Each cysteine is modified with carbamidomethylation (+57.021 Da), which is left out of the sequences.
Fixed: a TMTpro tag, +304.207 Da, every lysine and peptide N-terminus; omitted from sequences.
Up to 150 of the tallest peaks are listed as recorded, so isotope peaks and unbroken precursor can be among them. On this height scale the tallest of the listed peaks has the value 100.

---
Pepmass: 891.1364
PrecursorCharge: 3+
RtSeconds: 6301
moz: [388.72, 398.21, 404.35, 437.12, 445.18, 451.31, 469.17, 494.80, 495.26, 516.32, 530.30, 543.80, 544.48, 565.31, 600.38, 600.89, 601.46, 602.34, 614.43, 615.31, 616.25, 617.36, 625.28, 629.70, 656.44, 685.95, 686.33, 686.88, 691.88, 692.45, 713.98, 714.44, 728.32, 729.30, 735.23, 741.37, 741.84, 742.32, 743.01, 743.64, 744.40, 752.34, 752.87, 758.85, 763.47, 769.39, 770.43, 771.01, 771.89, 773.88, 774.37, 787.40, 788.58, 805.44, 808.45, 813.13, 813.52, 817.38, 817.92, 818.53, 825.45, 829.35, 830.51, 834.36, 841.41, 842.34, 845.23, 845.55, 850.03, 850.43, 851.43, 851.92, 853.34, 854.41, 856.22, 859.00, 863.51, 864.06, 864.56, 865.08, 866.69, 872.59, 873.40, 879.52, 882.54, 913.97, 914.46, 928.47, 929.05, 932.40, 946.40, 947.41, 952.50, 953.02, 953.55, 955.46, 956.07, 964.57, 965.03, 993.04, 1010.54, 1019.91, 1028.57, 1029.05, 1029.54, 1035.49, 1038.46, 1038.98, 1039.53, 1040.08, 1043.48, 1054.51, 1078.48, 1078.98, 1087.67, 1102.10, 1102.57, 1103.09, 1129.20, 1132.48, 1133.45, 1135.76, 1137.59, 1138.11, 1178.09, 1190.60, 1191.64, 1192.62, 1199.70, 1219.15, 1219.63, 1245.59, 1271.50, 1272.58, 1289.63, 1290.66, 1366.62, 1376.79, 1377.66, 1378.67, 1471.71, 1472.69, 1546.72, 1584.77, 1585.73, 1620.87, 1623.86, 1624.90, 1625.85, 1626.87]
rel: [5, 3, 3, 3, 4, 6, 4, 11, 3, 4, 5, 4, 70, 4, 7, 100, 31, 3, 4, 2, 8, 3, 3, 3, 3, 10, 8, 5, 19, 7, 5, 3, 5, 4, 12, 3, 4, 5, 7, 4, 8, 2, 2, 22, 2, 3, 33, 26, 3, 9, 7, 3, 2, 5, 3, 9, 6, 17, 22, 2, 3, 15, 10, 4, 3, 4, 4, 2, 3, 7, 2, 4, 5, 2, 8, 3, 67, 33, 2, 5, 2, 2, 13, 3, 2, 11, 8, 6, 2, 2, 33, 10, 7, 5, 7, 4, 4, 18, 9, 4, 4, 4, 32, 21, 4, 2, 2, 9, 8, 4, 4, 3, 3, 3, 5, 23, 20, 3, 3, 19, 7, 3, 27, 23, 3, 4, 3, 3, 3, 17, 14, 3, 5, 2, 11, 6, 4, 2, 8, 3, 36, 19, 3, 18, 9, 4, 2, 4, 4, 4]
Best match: ERADLVVLPELWTTGAFAYES
Certainty: 0.99
Not ruled out: -
PTMs: only the fixed ones
Backbone bonds with an ion: 12 of 20
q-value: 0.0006
Protein's organism: Streptomyces formicae
Observed mass: 2670.387 Da
Specificity: one end was not made by the enzyme
Residues whose order the peaks leave open: E1-V6, P9-E10, G15-A16, E20-S21
Fragment matches: y3 (398.21); y4 (469.17); b6^2 (494.80); b7^2 (544.48); b8^2 (600.89); y5 (616.25); y5 iso1 (617.36); y7 (744.40); b11^2 (770.43); b12^2 (863.51); b13^2 (913.97); y9 (946.40); y9 iso1 (947.41); b14^2 (964.57); b16^2 (1028.57); b7 (1087.67); b17^2 (1102.10); y10 (1132.48); y10 iso1 (1133.45); b18^2 (1137.59); b19^2 (1219.15); y11 (1245.59); y13 (1471.71); y13 iso1 (1472.69); y14 (1584.77); y14 iso1 (1585.73)

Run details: Biological source: Streptomyces formicae. The digesting enzyme was trypsin. The instrument was Orbitrap Eclipse, and the fragmentation method was CID. Fragment m/z values are accurate only to about 0.5.